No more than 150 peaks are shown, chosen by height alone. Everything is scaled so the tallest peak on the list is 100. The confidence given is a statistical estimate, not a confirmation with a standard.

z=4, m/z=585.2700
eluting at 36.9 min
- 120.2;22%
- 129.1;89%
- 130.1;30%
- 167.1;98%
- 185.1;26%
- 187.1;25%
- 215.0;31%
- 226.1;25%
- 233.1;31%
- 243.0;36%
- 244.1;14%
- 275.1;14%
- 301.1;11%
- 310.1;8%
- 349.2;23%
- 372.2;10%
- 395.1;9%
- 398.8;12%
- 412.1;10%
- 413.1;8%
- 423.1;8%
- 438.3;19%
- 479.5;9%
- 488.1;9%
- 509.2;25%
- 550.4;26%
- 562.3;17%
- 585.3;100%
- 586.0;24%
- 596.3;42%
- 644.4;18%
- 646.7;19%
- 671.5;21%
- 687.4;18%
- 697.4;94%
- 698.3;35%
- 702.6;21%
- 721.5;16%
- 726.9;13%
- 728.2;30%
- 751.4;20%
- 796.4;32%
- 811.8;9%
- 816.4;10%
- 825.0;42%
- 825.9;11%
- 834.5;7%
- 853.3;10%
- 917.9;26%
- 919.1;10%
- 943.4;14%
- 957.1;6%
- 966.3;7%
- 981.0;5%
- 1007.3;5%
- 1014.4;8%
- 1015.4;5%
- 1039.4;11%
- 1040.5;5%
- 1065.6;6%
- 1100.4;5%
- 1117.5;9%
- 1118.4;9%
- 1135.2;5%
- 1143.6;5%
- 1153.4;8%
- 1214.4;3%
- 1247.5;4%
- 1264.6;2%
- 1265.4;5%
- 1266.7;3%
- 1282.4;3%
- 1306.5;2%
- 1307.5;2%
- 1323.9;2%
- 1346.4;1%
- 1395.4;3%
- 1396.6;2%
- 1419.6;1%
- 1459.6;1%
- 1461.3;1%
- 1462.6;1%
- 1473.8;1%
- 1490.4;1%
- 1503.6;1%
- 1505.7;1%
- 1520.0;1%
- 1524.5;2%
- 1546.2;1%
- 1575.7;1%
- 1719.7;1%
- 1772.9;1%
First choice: EMENGEFDDKEAFVTSAYKK (99%)
Modified residues: none
Error: +1.6 ppm
Backbone bonds with an ion: 13 of 19
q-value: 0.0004
Measured neutral mass: 2337.051 Da
Order not shown by the fragments: E1-M2, E3-N4, G5-E6, D8-K10
Fragment ions: 697.4 y6; 129.1 y1-H2O; 825.0 y14 2+; 596.3 y5; 243.0 b2-H2O; 796.4 y7; 233.1 a2; 917.9 y16 2+; 550.4 y14 3+; 509.2 y4; 349.2 y6 2+; 120.2 Imm-F; 751.4 y13 2+; 438.3 y3; 943.4 y8; 275.1 y2; 398.8 y7 2+; 1039.4 y18 2+; 372.2 b3-H2O; 1014.4 y9; 1015.4 y9 M+1; 1143.6 y10; 1395.4 b12; 1306.5 b11-H2O; 1396.6 b12 M+1

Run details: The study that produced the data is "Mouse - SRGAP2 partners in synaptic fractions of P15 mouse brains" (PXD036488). Species sampled: Mus musculus. Conditions of this sample: strain: Swiss; material: brain synaptic membrane fraction; time: postnatal day 15; extract: co-immunoprecipitation, on-bead tryptic digest. The protein sample was treated with trypsin for digestion. Setup: Orbitrap Fusion, HCD. Expect fragment mass errors of up to 0.5 m/z.